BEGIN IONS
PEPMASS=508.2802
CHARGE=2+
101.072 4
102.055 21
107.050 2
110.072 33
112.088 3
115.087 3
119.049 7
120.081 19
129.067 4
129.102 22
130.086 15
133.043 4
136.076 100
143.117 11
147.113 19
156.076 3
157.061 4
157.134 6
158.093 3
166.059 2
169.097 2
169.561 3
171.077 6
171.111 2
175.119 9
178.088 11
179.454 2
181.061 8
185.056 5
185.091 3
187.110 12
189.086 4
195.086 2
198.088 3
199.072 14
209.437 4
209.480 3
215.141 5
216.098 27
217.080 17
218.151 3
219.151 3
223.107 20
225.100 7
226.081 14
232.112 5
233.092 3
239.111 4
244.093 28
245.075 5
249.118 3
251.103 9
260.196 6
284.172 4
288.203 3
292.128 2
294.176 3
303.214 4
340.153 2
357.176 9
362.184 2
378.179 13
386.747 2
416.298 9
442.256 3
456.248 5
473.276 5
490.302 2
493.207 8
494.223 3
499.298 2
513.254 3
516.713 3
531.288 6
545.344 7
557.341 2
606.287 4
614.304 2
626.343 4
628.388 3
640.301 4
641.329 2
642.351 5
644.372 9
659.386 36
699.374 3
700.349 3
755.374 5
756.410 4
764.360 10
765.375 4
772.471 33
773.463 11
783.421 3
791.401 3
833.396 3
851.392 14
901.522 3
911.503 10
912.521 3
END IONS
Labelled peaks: 147.113 = y1 +K, 303.214 = y2 +R, 416.298 = y3 +L, 545.344 = y4 +E, 659.386 = y5 +N, 772.471 = y6 +L, 901.522 = y7 +E, 244.093 = b2 +NE, 357.176 = b3 +L, 129.102 = y1-H2O, 130.086 = y1-NH3, 642.351 = y5-NH3, 442.256 = y7-H2O^2+, 226.081 = b2-H2O, 340.153 = b3-NH3, 216.098 = a2, 102.055 = immonium E, 112.088 = immonium R-NH3
Rank 1: NELNELRK (very strong, 99%)
Modifications: none; Formula: C42H74N14O15; Calculated mass: 1014.5458 Da; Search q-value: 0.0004; Species: Rattus norvegicus; Measured neutral mass: 1014.546 Da; Order taken from the database: none

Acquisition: organism=Rattus norvegicus. Conditions of this sample: material: primary hippocampal neurons, immunoprecipitate; time: 10 days in vitro. Proteins were subjected to digestion with trypsin. What were the spectra measured on? Q Exactive HF-X. These are deconvoluted peaks, so an ion of higher charge, the precursor included, can appear at its 1+ m/z.